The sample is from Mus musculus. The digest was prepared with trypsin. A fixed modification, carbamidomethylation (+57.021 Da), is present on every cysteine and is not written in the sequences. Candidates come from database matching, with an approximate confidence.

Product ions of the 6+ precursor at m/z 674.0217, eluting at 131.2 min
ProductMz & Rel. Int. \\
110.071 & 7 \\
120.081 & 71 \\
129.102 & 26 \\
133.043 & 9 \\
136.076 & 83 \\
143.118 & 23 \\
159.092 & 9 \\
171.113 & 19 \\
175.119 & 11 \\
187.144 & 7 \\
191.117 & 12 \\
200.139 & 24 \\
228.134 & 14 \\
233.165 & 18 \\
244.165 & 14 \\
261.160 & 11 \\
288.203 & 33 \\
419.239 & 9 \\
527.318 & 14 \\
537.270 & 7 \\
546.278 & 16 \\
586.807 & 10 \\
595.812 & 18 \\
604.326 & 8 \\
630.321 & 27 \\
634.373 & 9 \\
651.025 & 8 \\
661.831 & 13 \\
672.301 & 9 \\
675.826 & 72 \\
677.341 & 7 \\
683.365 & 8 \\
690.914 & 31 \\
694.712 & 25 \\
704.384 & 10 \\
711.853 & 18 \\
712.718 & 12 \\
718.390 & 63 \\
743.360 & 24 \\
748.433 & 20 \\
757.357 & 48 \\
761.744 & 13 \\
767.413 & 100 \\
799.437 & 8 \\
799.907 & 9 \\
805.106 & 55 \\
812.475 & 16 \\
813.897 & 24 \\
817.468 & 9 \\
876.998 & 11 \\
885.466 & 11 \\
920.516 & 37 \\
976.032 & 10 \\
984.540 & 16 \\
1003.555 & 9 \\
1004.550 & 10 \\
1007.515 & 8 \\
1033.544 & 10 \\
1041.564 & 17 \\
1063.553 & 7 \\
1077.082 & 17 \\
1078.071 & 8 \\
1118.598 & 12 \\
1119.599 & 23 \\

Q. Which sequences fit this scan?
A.
#1 AVLKDPNDHTVCYLLFANQSEKDILLRPELEELR, probability 99%

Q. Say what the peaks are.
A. [(110.071, "imm. H"), (120.081, "imm. F"), (133.043, "imm. C(cam)"), (136.076, "imm. Y"), (143.118, "a2"), (171.113, "b2"), (175.119, "y1"), (233.165, "int(LF-CO)"), (261.160, "int(LF)"), (288.203, "y2"), (527.318, "b5"), (537.270, "b10-H2O++"), (586.807, "b11-H2O++"), (595.812, "b11++"), (634.373, "y10++"), (675.826, "b12++"), (690.914, "y11++"), (694.712, "y17+++"), (718.390, "y18+++"), (748.433, "y12++"), (757.357, "b13++"), (767.413, "y19+++"), (805.106, "y20+++"), (812.475, "y13++"), (813.897, "b14++"), (876.998, "y14++"), (885.466, "y7"), (920.516, "y15++"), (976.032, "y16-NH3++"), (984.540, "y16++"), (1041.564, "y8"), (1077.082, "y18++")]